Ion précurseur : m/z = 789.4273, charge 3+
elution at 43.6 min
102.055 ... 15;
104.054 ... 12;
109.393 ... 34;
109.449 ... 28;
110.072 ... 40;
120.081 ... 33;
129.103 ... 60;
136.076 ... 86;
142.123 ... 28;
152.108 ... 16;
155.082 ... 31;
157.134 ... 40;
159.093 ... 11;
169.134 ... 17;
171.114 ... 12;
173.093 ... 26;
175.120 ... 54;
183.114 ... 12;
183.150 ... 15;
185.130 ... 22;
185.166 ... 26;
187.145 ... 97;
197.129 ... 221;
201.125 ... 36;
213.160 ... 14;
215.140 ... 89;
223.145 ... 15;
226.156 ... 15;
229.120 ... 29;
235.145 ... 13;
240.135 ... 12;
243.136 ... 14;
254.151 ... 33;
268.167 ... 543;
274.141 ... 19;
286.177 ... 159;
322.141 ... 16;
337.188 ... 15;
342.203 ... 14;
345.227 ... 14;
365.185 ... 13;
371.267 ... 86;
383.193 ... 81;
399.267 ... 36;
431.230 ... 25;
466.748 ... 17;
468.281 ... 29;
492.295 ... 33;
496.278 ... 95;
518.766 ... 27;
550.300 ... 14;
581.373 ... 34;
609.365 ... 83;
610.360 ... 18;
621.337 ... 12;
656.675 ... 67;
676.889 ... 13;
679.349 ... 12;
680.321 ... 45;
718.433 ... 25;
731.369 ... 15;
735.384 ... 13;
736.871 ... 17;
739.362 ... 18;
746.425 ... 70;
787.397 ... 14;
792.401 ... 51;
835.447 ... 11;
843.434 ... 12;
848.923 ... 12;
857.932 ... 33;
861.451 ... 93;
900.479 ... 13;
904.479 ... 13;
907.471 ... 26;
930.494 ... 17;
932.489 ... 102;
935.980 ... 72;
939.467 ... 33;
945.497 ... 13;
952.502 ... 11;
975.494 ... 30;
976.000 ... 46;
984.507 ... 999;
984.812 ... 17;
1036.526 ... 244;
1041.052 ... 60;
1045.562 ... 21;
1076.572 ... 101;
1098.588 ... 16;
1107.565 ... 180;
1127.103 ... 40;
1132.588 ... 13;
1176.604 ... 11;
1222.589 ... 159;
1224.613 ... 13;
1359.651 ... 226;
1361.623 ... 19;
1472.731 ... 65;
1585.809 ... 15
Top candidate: LTALPGVELLHDAPFGNEFAVR (very strong)
Mods: none
Precursor error: +7.2 ppm
Explained intensity: 78%
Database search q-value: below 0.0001
Protein match: Probable glycine dehydrogenase (decarboxylating) subunit 1 (gcvPA, Q72C59)
Residues: 364-385
Fragment ions: 984.507 = y18^2 | 268.167 = b3-H2O | 1036.526 = y9 | 1359.651 = y12 | 197.129 = b2-H2O | 1107.565 = y10 | 1222.589 = y11 | 286.177 = b3 | 1076.572 = y20^2 | 187.145 = a2 | 496.278 = int. PGVEL | 215.140 = b2 | 371.267 = a4 | 609.365 = int. PGVELL | 383.193 = int. PGVE | 935.980 = y17^2 | 1472.731 = y13 | 1041.052 = y19^2 | 175.120 = y1 | 792.401 = y7 | 976.000 = y18-NH3^2 | 680.321 = y12^2 | 157.134 = int. AL-CO | 1127.103 = y21^2 | 110.072 = imm. H | 201.125 = int. VE-CO | 399.267 = b4 | 492.295 = y4 | 254.151 = int. PGV | 857.932 = y15^2 | 120.081 = imm. F | 939.467 = y8 | 155.082 = int. PG | 975.494 = y18-H2O^2 | 229.120 = int. VE | 518.766 = y9^2 | 907.471 = y16^2 | 173.093 = int. TA | 185.130 = int. AL | 736.871 = y13^2 | 102.055 = imm. E | 1585.809 = y14 | 342.203 = int. VEL | 345.227 = y3 | 243.136 = int. EL | 735.384 = y6 | 621.337 = y5 | 848.923 = y15-H2O^2 | 171.114 = int. AV

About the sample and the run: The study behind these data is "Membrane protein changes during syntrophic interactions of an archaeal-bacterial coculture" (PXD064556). Organisms in this study: Nitratidesulfovibrio vulgaris str. Hildenborough and Methanococcus maripaludis S2. Conditions of this sample: material: whole cells; medium: CCMA medium, anaerobic, 37 °C; time: stationary phase. The proteins underwent trypsin digestion. Mass spectrometer: Orbitrap Exploris 480. Fragmentation method: HCD.